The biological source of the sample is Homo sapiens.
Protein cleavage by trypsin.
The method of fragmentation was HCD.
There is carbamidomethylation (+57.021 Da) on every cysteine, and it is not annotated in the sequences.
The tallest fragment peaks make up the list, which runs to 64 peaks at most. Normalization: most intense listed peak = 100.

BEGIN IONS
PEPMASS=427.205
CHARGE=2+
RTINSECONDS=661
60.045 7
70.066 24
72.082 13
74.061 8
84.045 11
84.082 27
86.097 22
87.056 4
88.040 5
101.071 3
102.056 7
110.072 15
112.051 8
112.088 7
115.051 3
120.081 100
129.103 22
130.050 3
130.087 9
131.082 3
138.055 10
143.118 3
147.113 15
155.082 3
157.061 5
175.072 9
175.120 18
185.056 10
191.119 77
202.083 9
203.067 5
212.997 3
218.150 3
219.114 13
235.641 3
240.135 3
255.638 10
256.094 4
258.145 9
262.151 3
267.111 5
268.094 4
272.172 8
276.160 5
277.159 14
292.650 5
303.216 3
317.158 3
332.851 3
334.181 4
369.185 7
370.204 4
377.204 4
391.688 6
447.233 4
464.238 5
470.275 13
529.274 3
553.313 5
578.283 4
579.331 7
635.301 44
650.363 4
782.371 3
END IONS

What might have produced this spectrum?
{"AFGNSTEK": "99%"}

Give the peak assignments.
ion	m/z
y1+	147.113
y2+	276.160
y3+	377.204
y4+	464.238
y5+	578.283
y6+	635.301
y7+	782.371
y7++	391.688
b2+	219.114
y1-H2O+	129.103
y1-NH3+	130.087
y2-H2O+	258.145
a2+	191.119
int NS	202.083
imm S	60.045
imm T	74.061
imm E-H2O	84.045
imm K-NH3	84.082
imm N	87.056
imm E	102.056
imm F	120.081